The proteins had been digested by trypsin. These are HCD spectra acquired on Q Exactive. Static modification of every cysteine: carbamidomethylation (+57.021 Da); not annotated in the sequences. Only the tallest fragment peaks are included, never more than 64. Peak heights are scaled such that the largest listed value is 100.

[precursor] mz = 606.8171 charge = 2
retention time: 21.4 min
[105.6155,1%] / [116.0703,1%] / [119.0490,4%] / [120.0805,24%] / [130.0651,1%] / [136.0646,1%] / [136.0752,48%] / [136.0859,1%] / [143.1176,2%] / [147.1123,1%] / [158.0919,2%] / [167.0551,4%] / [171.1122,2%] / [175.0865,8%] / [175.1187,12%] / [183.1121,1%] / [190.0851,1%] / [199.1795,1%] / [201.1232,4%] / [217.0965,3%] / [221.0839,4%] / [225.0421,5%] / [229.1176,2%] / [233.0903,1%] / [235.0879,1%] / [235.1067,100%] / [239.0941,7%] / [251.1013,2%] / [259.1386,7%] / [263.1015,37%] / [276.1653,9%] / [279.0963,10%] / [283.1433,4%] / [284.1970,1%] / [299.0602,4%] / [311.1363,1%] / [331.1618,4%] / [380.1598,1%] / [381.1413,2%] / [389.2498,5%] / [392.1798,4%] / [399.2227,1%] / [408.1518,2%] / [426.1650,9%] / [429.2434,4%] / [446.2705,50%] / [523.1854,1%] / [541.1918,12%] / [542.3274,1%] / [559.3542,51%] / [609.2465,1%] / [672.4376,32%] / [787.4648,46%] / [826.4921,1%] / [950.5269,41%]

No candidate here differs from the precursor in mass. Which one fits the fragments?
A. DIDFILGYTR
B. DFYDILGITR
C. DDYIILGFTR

DFYDILGITR, candidate B. Matched b and y ion counts: 3 for A, 11 for B and 2 for C.

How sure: secure, 99%
Annotation:
  175.1187 y1
  276.1653 y2
  389.2498 y3
  446.2705 y4
  559.3542 y5
  672.4376 y6
  787.4648 y7
  950.5269 y8
  263.1015 b2
  426.1650 b3
  541.1918 b4
  158.0919 y1-NH3
  259.1386 y2-NH3
  429.2434 y4-NH3
  542.3274 y5-NH3
  408.1518 b3-H2O
  523.1854 b4-H2O
  235.1067 a2
  143.1176 internal-LG-CO
  171.1122 internal-LG
  201.1232 internal-DI-CO
  229.1176 internal-DI
  251.1013 internal-YD-CO
  279.0963 internal-YD
  283.1433 internal-FY-CO
  284.1970 internal-ILG
  311.1363 internal-FY
  392.1798 internal-YDI
  399.2227 internal-DILG
  120.0805 immonium F
  136.0752 immonium Y